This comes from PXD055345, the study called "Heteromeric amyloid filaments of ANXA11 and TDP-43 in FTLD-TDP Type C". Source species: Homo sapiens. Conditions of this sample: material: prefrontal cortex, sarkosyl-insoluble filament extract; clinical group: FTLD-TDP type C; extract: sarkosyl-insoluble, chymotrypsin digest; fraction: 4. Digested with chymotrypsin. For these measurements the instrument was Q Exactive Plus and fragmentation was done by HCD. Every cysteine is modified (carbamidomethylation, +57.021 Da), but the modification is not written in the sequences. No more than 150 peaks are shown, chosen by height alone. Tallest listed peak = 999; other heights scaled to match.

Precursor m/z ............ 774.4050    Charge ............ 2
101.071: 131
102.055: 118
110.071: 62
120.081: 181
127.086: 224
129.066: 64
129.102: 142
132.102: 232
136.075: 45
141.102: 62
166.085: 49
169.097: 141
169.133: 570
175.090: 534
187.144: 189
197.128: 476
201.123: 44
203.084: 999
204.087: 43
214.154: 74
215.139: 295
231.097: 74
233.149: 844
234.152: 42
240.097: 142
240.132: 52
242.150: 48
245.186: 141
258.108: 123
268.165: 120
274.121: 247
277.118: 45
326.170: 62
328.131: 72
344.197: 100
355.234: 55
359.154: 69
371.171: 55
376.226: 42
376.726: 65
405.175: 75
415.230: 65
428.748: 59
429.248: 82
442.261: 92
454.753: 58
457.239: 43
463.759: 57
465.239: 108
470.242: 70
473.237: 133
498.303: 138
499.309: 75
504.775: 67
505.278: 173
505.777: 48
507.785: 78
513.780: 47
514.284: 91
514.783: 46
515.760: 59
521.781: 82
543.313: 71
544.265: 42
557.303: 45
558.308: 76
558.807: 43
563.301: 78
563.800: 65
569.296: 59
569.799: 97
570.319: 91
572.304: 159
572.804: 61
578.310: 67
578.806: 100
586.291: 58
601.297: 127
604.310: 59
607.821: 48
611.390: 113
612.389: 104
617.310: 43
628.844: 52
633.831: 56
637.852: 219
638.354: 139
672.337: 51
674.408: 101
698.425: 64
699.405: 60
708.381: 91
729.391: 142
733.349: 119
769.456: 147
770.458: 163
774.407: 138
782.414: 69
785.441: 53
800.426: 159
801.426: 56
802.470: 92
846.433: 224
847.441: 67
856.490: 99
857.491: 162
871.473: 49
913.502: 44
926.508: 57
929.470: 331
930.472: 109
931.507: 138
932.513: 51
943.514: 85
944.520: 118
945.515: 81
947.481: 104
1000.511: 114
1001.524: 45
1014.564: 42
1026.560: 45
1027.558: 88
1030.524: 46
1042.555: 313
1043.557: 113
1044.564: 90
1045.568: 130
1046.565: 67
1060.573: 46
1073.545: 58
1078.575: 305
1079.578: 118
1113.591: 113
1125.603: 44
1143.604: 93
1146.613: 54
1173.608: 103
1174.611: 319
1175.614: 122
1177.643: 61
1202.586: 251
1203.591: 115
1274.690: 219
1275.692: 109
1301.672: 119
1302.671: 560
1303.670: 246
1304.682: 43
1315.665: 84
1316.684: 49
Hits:
1) AMAPVFEQKAEITL (confidence 0.90)
Chemical formula: C70H114N16O21S | Intensity explained: 38% | Bonds covered: 11 of 13 | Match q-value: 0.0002 | Protein: Coatomer subunit gamma-2 (COPG2, Q9UBF2) | Protein positions: 582-595 | Taxon: Homo sapiens | Precursor neutral mass: 1546.795 Da
Ions assigned: 132.102: y1 | 233.149: y2 | 674.408: y6 | 802.470: y7 | 931.507: y8 | 1078.575: y9 | 1177.643: y10 | 1274.690: y11 | 637.852: y11^2 | 203.084: b2 | 274.121: b3 | 371.171: b4 | 470.242: b5 | 617.310: b6 | 1073.545: b10 | 1202.586: b11 | 1315.665: b12 | 215.139: y2-18 | 785.441: y7-17 | 913.502: y8-18 | 1060.573: y9-18 | 628.844: y11-18^2 | 175.090: a2 | 774.407: prec^2 | 268.165: int. APV | 344.197: int. PVF | 405.175: int. FEQ | 415.230: int. APVF | 457.239: int. EQKA | 473.237: int. PVFE | 601.297: int. PVFEQ | 729.391: int. PVFEQK | 101.071: immonium Q | 102.055: immonium E | 120.081: immonium F | 204.087: b2+i | 234.152: y2+i | 638.354: y11^2+i | 932.513: y8+i | 1079.578: y9+i | 1203.591: b11+i | 1275.692: y11+i
Apparently also in the isolation window: RLLDISASSTEQIL, 2+, precursor 773.43. Ions: 245.186: y2 | 498.303: b4 | 611.390: b5 | 769.456: b7 | 856.490: b8 | 943.514: b9 | 1044.564: b10 | 1173.608: b11 | 1301.672: b12